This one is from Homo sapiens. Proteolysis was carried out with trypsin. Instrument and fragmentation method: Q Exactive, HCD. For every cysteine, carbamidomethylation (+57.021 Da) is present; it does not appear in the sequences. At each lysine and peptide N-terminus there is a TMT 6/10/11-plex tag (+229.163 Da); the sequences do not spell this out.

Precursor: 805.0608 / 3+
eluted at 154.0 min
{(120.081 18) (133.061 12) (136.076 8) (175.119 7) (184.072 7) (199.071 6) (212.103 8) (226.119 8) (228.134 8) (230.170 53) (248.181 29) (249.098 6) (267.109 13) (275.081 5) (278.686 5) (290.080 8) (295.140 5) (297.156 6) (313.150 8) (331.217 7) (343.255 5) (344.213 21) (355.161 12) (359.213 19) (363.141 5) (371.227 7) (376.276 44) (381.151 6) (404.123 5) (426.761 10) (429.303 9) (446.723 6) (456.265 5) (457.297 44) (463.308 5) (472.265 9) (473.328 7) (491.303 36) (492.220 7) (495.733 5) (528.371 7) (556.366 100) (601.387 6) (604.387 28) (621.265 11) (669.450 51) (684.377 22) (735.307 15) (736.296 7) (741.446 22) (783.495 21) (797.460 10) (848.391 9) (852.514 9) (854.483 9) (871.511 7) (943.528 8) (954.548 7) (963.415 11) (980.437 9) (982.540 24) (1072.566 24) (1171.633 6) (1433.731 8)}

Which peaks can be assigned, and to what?
133.061 [y1 +N]; 980.437 [y8]; 344.213 [b1 +N]; 457.297 [b2 +L]; 556.366 [b3 +V]; 669.450 [b4 +I]; 783.495 [b5 +N]; 943.528 [b6 +C]; 1072.566 [b7 +E]; 1171.633 [b8 +V]; 1433.731 [b10 +FD]; 228.134 [y2-H2O]; 963.415 [y8-NH3]; 429.303 [a2]; 528.371 [a3]; 355.161 [int. PQE]; 363.141 [int. HEN-H2O]; 381.151 [int. HEN]; 404.123 [int. NCE]; 492.220 [int. PQEH]; 621.265 [int. PQEHE]; 735.307 [int. PQEHEN]; 120.081 [immonium F]; 230.170 [whole tag]

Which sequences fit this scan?
NLVINCEVFDPQEHENIN
Reliability: 99%

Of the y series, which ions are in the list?
y1 and y8.